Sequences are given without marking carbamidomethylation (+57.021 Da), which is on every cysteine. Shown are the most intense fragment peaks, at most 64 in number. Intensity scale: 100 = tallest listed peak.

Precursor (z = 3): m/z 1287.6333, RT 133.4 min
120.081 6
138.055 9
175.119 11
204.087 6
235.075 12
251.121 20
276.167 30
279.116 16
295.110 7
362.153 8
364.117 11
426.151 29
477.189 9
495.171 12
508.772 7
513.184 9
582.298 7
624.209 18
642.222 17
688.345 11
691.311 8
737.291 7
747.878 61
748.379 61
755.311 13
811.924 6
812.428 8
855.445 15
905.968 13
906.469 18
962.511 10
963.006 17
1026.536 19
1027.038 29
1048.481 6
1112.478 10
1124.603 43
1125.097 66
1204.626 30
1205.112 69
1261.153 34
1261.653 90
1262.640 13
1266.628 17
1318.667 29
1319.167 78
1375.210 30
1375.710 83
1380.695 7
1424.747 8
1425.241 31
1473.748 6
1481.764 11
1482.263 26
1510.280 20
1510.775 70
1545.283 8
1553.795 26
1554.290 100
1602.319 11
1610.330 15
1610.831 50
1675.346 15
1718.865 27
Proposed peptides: {"MFM[Oxidation]SELSGNVIDICPVGALTSKPYAFTARPWETR": "70%", "M[Oxidation]FMSELSGNVIDICPVGALTSKPYAFTARPWETR": "30%"}
These differ only in where the modification sits.
From protein: NADH-ubiquinone oxidoreductase 75 kDa subunit, mitochondrial (Ndufs1, Q91VD9)
Precursor neutral mass: 3859.878 Da
Marked peaks for the leading candidate: 120.081 (imm F) | 175.119 (y1) | 251.121 (a2) | 276.167 (y2) | 279.116 (b2) | 362.153 (b3-CH4SO) | 364.117 (internal M[Oxidation]SE) | 426.151 (b3) | 495.171 (b4-H2O) | 508.772 (y8²⁺) | 513.184 (b4) | 582.298 (y9²⁺) | 624.209 (b5-H2O) | 642.222 (b5) | 688.345 (y5) | 691.311 (b6-CH4SO) | 737.291 (b6-H2O) | 747.878 (y12²⁺) | 748.379 (y12²⁺+i) | 755.311 (b6) | 811.924 (y13²⁺) | 812.428 (y13²⁺+i) | 855.445 (y14²⁺) | 905.968 (y15²⁺) | 906.469 (y15²⁺+i) | 962.511 (y16²⁺) | 963.006 (y16²⁺+i) | 1026.536 (y18²⁺) | 1027.038 (y18²⁺+i) | 1048.481 (b10-CH4SO) | 1112.478 (b10) | 1124.603 (y20²⁺) | 1125.097 (y20²⁺+i) | 1204.626 (y21²⁺) | 1261.153 (y22²⁺) | 1261.653 (y22²⁺+i) | 1318.667 (y23²⁺) | 1319.167 (y23²⁺+i) | 1375.210 (y24²⁺) | 1375.710 (y24²⁺+i) | 1424.747 (y25²⁺) | 1481.764 (y26²⁺) | 1482.263 (y26²⁺+i) | 1510.280 (y27²⁺) | 1545.283 (y28-NH3²⁺) | 1553.795 (y28²⁺) | 1610.330 (y29²⁺) | 1610.831 (y29²⁺+i)

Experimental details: Sample from Mus musculus. Sample details: genotype: wild type; material: heart; extract: integral membrane fraction (carbonate-extracted); time: adult. The proteins had been digested by trypsin.